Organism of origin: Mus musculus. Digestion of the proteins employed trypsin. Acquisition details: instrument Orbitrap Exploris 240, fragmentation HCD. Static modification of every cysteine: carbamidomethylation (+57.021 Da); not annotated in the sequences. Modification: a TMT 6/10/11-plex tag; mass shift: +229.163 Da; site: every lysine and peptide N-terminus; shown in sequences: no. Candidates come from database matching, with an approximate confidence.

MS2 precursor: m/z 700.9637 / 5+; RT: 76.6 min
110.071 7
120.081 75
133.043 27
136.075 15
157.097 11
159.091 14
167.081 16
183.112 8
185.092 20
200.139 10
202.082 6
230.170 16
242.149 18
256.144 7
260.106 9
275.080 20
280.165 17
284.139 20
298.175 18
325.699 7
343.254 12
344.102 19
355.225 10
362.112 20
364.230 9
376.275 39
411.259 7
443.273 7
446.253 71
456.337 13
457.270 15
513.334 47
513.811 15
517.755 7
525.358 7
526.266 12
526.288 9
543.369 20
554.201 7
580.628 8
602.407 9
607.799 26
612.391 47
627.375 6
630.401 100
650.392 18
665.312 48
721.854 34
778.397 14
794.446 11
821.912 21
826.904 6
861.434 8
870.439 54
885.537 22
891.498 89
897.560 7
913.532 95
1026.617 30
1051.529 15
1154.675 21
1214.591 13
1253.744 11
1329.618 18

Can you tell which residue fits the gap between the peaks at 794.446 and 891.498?
The observed gap, 97.052, agrees with the residue mass of proline (P), 97.053.

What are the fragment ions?
| m/z | ion |
|---|---|
| 376.28 | y1 +K |
| 513.33 | y2 +H |
| 650.39 | y3 +H |
| 325.70 | y3²⁺ |
| 794.45 | y5 +GS |
| 891.50 | y6 +P |
| 446.25 | y6²⁺ |
| 1051.53 | y7 +C |
| 526.27 | y7²⁺ |
| 1214.59 | y8 +Y |
| 607.80 | y8²⁺ |
| 1329.62 | y9 +D |
| 665.31 | y9²⁺ |
| 721.85 | y10²⁺ +I |
| 778.40 | y11²⁺ +L |
| 821.91 | y12²⁺ +S |
| 870.44 | y13²⁺ +P |
| 580.63 | y13³⁺ |
| 343.25 | b1 +I |
| 456.34 | b2 +L |
| 543.37 | b3 +S |
| 630.40 | b4 +S |
| 913.53 | b6 +PW |
| 1026.62 | b7 +L |
| 1154.68 | b8 +Q |
| 1253.74 | b9 +V |
| 517.76 | y7-NH3²⁺ |
| 861.43 | y13-H2O²⁺ |
| 525.36 | b3-H2O |
| 612.39 | b4-H2O |
| 602.41 | a4 |
| 885.54 | a6 |
| 157.10 | SP-CO internal |
| 167.08 | SP-H2O internal |
| 185.09 | SP internal |
| 202.08 | NS internal |
| 242.15 | LQ internal |
| 256.14 | PW-CO internal |
| 260.11 | VC internal |
| 275.08 | CN internal |
| 280.17 | PSL-H2O internal |
| 284.14 | PW internal |
| 298.18 | PSL internal |
| 344.10 | CNS-H2O internal |
| 362.11 | CNS internal |
| 411.26 | PSLI internal |
| 526.29 | PSLID internal |
| 110.07 | Imm-H |
| 120.08 | Imm-F |
| 133.04 | Imm-C(cam) |
| 136.08 | Imm-Y |
| 159.09 | Imm-W |
| 230.17 | tag ion |

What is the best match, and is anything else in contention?
ILSSPWLQVCNSFPSLIDYCPGSHHK - secure

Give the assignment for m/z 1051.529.
m/z 1051.529 is y7: the last 7 residues (CPGSHHK), charge 1+.